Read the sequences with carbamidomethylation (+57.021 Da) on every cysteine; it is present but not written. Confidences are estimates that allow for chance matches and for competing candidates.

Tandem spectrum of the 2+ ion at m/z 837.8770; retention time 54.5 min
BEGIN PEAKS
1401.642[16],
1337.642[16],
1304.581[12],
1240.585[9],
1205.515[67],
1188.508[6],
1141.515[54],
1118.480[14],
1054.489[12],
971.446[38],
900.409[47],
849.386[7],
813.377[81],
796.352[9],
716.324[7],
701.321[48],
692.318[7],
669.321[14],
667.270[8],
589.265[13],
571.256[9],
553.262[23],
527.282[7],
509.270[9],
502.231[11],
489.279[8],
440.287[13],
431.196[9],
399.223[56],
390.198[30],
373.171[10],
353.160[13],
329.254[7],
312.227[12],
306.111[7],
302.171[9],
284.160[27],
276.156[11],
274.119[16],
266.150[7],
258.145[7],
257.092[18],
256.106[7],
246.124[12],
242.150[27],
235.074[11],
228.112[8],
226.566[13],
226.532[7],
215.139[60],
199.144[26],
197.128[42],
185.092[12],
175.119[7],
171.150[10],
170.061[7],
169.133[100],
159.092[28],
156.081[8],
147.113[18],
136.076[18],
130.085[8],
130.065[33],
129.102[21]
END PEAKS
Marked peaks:
147.113 → y_1 +K
276.156 → y_2 +E
390.198 → y_3 +N
553.262 → y_4 +Y
716.324 → y_5 +Y
813.377 → y_6 +P
900.409 → y_7 +S
971.446 → y_8 +A
1118.480 → y_9 +M(ox)
1205.515 → y_10 +S
1304.581 → y_11 +V
1401.642 → y_12 +P
701.321 → y_12++
274.119 → b_2 +WS
129.102 → y_1-H2O
130.085 → y_1-NH3
258.145 → y_2-H2O
373.171 → y_3-NH3
796.352 → y_6-NH3
1054.489 → y_9-CH4SO
1141.515 → y_10-CH4SO
1240.585 → y_11-CH4SO
1337.642 → y_12-CH4SO
669.321 → y_12-CH4SO++
692.318 → y_12-H2O++
256.106 → b_2-H2O
353.160 → b_3-H2O
246.124 → a_2
169.133 → int. PV-CO
185.092 → int. SP
197.128 → int. PV
235.074 → int. SM(ox)
266.150 → int. SPV-H2O
284.160 → int. SPV
306.111 → int. SM(ox)A
431.196 → int. PVSM(ox)
502.231 → int. PVSM(ox)A
589.265 → int. PVSM(ox)AS
667.270 → int. PYYNE
136.076 → imm Y
159.092 → imm W
Sequence: WSPVSM(ox)ASPYYNEK - near certain, 99%
Elemental formula: C76H107N17O24S
Error: -0.1 ppm
Intensity explained: 72%
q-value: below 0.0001
Species: Fervidobacterium pennivorans
Precursor neutral mass: 1673.739 Da
Residues the ladder does not order: W1-S2

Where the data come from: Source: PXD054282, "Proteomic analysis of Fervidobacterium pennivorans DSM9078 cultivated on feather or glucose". Organism(s): Fervidobacterium pennivorans DSM 9078. Sample conditions: strain: DSM 9078; genome: CP003260. Cleavage enzyme: trypsin. MS/MS acquired on Orbitrap Exploris 480.